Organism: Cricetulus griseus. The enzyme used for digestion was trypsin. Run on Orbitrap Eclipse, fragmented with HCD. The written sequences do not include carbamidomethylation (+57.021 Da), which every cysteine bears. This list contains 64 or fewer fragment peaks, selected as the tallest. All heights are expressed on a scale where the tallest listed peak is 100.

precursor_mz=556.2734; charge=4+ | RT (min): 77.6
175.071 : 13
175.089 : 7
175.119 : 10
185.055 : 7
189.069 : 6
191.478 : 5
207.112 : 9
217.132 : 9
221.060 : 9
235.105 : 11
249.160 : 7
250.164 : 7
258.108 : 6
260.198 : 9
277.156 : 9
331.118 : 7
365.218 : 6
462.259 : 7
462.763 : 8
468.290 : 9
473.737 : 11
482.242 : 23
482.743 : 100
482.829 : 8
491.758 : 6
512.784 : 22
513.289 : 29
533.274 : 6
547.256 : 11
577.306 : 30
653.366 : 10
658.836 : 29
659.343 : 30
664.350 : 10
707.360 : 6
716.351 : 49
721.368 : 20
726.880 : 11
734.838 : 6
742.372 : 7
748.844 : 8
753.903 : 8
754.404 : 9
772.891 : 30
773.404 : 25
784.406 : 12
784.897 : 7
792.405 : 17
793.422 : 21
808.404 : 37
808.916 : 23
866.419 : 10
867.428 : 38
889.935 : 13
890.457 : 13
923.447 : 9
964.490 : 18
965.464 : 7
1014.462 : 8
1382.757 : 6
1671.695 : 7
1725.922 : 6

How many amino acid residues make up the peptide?
It has 19 residues.

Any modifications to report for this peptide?
No, none to report.

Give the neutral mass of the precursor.
2221.064 Da = 4 × (m/z − 1.00728).

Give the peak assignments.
{"a2+": 175.071, "y1+": 175.119, "b2-H2O+": 185.055, "b3+": 331.118, "y8++": 462.259, "y8++ isotope": 462.763, "internal LTRP": 468.290, "y9++": 512.784, "y10++": 577.306, "y11++": 658.836, "y11++ isotope": 659.343, "y12++": 716.351, "y13++": 772.891, "y14++": 808.404, "y15++": 889.935}

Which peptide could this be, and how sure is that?
DSQLYALDYETLTRPHSGR, high